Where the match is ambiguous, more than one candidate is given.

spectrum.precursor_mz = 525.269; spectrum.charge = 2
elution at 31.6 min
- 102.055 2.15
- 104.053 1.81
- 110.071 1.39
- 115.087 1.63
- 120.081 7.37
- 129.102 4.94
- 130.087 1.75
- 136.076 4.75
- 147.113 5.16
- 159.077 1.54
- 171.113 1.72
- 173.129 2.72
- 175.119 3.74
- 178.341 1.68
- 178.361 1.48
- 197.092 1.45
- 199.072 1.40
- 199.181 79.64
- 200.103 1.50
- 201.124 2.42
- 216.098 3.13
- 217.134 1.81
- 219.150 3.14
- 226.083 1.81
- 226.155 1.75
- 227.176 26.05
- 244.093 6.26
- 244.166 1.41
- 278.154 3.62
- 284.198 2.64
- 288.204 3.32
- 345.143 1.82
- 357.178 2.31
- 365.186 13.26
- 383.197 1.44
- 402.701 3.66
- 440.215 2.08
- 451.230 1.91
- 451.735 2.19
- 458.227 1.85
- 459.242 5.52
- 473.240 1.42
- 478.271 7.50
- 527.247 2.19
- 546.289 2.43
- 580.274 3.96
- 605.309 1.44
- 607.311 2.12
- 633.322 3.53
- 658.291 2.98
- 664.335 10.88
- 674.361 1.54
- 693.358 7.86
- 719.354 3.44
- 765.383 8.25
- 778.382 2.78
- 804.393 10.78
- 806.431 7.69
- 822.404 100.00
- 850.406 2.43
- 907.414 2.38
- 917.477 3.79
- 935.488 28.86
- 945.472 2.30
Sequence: NEIIEFER
ID confidence: confident, 99%
Runners-up: none
Modifications: none | Chemical formula: C46H72N12O16 | Matched intensity: 18% | Observed mass: 1048.523 Da | Residues the ladder does not order: F6-E7
Peak assignments: 175.119 = y1, 451.230 = y3, 580.274 = y4, 693.358 = y5, 935.488 = y7, 244.093 = b2, 357.178 = b3, 917.477 = y7-H2O, 459.242 = y7-H2O++, 226.083 = b2-H2O, 216.098 = a2, 102.055 = imm. E, 120.081 = imm. F
Further peaks fit a co-eluting peptide: ILGTGELSMK/2 at m/z 524.79, with 147.113 = y1, 227.176 = b2, 278.154 = y2, 284.198 = b3, 365.186 = y3, 478.271 = y4, 607.311 = y5, 664.335 = y6, 765.383 = y7, 822.404 = y8

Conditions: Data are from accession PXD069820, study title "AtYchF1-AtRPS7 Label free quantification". The sample was prepared from Arabidopsis thaliana. The digesting enzyme was trypsin. The peptide ions were fragmented by HCD; the mass spectrometer was Orbitrap Fusion Lumos.